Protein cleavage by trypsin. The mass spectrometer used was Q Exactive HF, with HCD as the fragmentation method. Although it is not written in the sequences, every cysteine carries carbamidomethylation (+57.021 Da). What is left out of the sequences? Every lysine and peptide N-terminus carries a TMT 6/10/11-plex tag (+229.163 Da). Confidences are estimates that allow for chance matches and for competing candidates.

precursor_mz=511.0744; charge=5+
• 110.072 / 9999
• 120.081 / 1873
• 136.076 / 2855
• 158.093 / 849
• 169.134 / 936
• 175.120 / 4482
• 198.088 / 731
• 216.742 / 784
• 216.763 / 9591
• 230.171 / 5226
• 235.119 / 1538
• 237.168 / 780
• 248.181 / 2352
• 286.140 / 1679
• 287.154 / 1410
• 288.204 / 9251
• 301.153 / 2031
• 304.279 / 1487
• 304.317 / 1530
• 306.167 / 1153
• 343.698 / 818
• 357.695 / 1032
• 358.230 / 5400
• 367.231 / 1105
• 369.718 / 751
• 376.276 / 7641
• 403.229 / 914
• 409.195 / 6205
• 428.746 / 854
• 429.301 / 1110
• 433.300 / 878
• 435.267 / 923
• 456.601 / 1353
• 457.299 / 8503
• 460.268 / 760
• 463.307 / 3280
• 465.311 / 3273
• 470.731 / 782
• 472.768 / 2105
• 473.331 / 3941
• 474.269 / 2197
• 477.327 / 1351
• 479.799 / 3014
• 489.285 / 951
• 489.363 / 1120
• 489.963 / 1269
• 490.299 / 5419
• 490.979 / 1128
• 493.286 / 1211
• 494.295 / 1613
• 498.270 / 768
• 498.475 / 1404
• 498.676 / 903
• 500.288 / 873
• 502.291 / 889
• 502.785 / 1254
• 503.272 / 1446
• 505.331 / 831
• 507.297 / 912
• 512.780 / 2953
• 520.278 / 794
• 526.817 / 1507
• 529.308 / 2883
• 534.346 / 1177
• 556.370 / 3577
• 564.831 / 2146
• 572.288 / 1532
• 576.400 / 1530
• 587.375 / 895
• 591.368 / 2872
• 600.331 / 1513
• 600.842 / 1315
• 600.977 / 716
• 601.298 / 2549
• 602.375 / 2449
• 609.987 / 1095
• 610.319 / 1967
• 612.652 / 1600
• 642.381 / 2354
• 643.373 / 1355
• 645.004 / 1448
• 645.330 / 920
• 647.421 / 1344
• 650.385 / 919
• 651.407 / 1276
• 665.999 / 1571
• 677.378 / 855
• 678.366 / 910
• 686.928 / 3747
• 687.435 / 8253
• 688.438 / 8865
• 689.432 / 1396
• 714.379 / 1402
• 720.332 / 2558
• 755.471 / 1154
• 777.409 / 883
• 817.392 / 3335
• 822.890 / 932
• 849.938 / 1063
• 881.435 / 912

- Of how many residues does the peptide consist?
  It has 19 residues.

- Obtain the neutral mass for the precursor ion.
  2550.336 Da, where the mass equals 5 times (m/z − 1.00728).

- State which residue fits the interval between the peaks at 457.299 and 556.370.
  The interval measures 99.071 and matches valine (V), residue mass 99.068.

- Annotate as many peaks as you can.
  175.120 y1, 288.204 y2, 403.229 y3, 474.269 y4, 306.167 y5++, 881.435 y14++, 665.999 y16+++, 358.230 b1, 457.299 b2, 556.370 b3, 460.268 b6++, 572.288 b12+++, 609.987 b13+++, 158.093 y1-NH3, 520.278 b7-NH3++, 429.301 a2, 110.072 Imm-H, 230.171 cleaved tag, 610.319 b13+++ 13C

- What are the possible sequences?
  {"QVVPHEHRPEM[Oxidation]ELLHADLR": "high"}

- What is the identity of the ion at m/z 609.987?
  Identity of m/z 609.987: b13+++ - the first 13 residues (QVVPHEHRPEMEL), charge 3+.

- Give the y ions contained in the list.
  y1, y2, y3, y4, y5, y14 and y16.

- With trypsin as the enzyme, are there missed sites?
  No, none.

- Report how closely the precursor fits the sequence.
  The computed m/z is 511.0738; the error is therefore +1.1 ppm.